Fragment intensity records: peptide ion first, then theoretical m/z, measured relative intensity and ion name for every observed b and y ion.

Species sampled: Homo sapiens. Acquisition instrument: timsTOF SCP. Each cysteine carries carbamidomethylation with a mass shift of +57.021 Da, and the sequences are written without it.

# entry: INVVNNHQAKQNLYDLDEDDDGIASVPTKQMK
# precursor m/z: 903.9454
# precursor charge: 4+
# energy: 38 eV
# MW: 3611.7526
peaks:
228.134,38 (b2)
327.203,48 (b3)
366.707,37 (y6^2+)
406.212,21 (y3)
426.271,25 (b4)
459.758,26 (y8^2+)
460.241,4 (b8^2+)
495.276,28 (y9^2+)
534.307,26 (y4)
559.807,35 (b10^2+)
580.329,21 (y11^2+)
623.836,9 (b11^2+)
635.354,20 (y5)
637.842,26 (y12^2+)
654.357,9 (b6)
680.858,26 (b12^2+)
695.356,4 (y13^2+)
732.407,100 (y6)
737.400,25 (b13^2+)
752.869,25 (y14^2+)
791.416,20 (b7)
817.391,10 (y15^2+)
818.931,34 (b14^2+)
831.476,15 (y7)
874.904,28 (y16^2+)
876.445,30 (b15^2+)
918.508,36 (y8)
919.474,4 (b8)
931.446,32 (y17^2+)
932.987,17 (b16^2+)
988.959,22 (y18^2+)
989.545,26 (y9)
990.500,26 (b17^2+)
990.512,14 (b9)
1070.491,20 (y19^2+)
1102.629,4 (y10)
1118.607,19 (b10)
1159.650,33 (y11)
1256.073,14 (b22^2+)

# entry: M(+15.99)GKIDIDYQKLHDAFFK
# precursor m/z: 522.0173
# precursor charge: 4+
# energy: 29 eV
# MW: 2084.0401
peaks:
294.181,100 (y2)
333.159,13 (b3)
382.690,45 (y6^2+)
439.232,26 (y7^2+)
441.250,39 (y3)
446.243,5 (b4)
503.279,44 (y8^2+)
512.287,69 (y4)
561.270,30 (b5)
567.309,13 (y9^2+)
627.314,46 (y5)
648.840,48 (y10^2+)
674.354,10 (b6)
706.354,37 (y11^2+)
729.874,30 (b12^2+)
764.373,18 (y6)
787.388,11 (b13^2+)
789.381,18 (b7)
877.457,34 (y7)

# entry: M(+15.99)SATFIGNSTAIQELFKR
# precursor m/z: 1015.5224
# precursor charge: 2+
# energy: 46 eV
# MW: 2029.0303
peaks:
303.214,52 (y2)
306.112,36 (b3)
407.159,29 (b4)
450.282,100 (y3)
554.228,14 (b5)
563.366,39 (y4)
667.312,29 (b6)
724.333,24 (b7)
820.468,53 (y6)
838.376,15 (b8)
933.552,25 (y7)
1004.589,16 (y8)

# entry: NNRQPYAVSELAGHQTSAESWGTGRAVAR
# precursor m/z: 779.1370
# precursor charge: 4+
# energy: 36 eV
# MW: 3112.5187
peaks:
472.241,57 (b8^2+)
513.253,78 (b4)
515.757,76 (b9^2+)
636.820,67 (b11^2+)
769.379,41 (b14^2+)
773.369,31 (b6)
787.453,28 (y8)
788.895,32 (y15^2+)
833.408,44 (b15^2+)
844.406,100 (b7)
885.935,74 (y17^2+)
943.474,12 (b8)
1349.640,49 (b25^2+)

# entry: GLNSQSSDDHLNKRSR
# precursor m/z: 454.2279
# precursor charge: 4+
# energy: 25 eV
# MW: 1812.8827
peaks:
330.699,7 (y5^2+)
372.188,29 (b4)
387.241,43 (y6^2+)
455.770,59 (y7^2+)
513.284,100 (y8^2+)
570.797,41 (y9^2+)
614.313,43 (y10^2+)
657.829,43 (y11^2+)
765.374,38 (y13^2+)

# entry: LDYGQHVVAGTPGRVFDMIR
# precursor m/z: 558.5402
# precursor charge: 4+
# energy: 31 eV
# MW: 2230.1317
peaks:
288.203,63 (y2)
357.664,100 (b6^2+)
419.243,39 (y3)
534.270,10 (y4)
545.795,76 (y9^2+)
571.285,40 (b11^2+)
624.830,81 (y11^2+)
648.323,62 (b13^2+)
660.348,79 (y12^2+)
681.339,88 (y5)
709.882,81 (y13^2+)
759.417,92 (y14^2+)
780.407,44 (y6)
813.389,68 (b7)
827.946,64 (y15^2+)
891.975,60 (y16^2+)

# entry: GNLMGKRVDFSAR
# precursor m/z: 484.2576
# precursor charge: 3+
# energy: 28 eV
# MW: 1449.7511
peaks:
285.156,43 (b3)
333.188,15 (y3)
425.730,38 (y7^2+)
480.257,15 (y4)
489.778,26 (y8^2+)
518.288,46 (y9^2+)
583.809,100 (y10^2+)
595.283,25 (y5)
640.351,43 (y11^2+)
694.352,28 (y6)

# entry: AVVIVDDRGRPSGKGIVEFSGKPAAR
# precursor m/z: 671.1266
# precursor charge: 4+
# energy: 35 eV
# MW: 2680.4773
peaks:
246.156,6 (y2)
270.181,11 (b3)
271.674,10 (y5^2+)
300.185,12 (y6^2+)
317.193,6 (y3)
343.701,11 (y7^2+)
383.265,7 (b4)
414.246,100 (y4)
417.235,11 (y8^2+)
481.756,7 (y9^2+)
482.334,3 (b5)
531.291,8 (y10^2+)
541.309,11 (b10^2+)
542.341,13 (y5)
597.361,5 (b6)
599.362,32 (y6)
616.343,4 (y12^2+)
633.352,7 (b12^2+)
661.862,4 (b13^2+)
680.391,7 (y13^2+)
686.394,52 (y7)
708.902,5 (y14^2+)
712.388,7 (b7)
725.910,14 (b14^2+)
754.421,10 (b15^2+)
800.944,11 (y16^2+)
810.963,11 (b16^2+)
833.463,16 (y8)
860.497,7 (b17^2+)
868.489,2 (b8)
907.505,3 (y18^2+)
925.018,10 (b18^2+)
925.510,5 (b9)
962.505,12 (y9)
985.556,5 (y19^2+)
998.552,4 (b19^2+)
1042.068,4 (b20^2+)
1043.069,6 (y20^2+)
1061.574,3 (y10)
1070.579,14 (b21^2+)
1081.611,2 (b10)
1134.627,4 (b22^2+)
1231.679,3 (y12)
1265.696,2 (b12)
1322.718,6 (b13)
1507.834,4 (b15)

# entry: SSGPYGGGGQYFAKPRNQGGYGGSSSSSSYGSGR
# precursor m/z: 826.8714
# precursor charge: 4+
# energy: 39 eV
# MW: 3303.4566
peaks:
270.132,37 (y5^2+)
319.172,25 (y3)
329.146,26 (b4)
376.194,96 (y4)
400.680,68 (y8^2+)
444.196,44 (y9^2+)
487.712,37 (y10^2+)
492.209,43 (b5)
531.228,35 (y11^2+)
539.257,19 (y5)
549.230,28 (b6)
559.739,37 (y12^2+)
626.289,36 (y6)
713.321,100 (y7)
720.295,39 (b9)
800.353,45 (y8)
805.889,15 (b16^2+)
887.385,17 (y9)
926.940,45 (b18^2+)
955.451,26 (b19^2+)
974.417,20 (y10)
974.431,83 (y20^2+)
1011.417,29 (b11)
1038.478,26 (y21^2+)
1065.493,7 (b21^2+)
1073.997,26 (y22^2+)
1118.471,25 (y12)
1175.492,35 (y13)
1253.062,26 (b26^2+)

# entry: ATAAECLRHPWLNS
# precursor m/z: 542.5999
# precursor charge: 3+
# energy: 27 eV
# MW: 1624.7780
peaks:
244.129,67 (b3)
315.166,78 (b4)
519.256,78 (y4)
616.309,100 (y5)
647.311,67 (b11^2+)
656.317,61 (y10^2+)
691.835,39 (y11^2+)
703.854,24 (b12^2+)
727.354,89 (y12^2+)
753.368,9 (y6)
777.878,32 (y13^2+)

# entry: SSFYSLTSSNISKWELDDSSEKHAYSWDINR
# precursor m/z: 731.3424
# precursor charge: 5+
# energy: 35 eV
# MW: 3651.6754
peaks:
289.162,25 (y2)
322.140,36 (b3)
402.246,41 (y3)
485.203,26 (b4)
517.273,37 (y4)
581.275,100 (y9^2+)
703.352,29 (y5)
790.384,6 (y6)
796.876,31 (y13^2+)
854.390,14 (y14^2+)
911.903,38 (y15^2+)
953.448,37 (y7)
968.445,36 (y16^2+)
1024.485,22 (y8)
1074.492,14 (b19^2+)
1161.544,14 (y9)
1233.570,29 (y20^2+)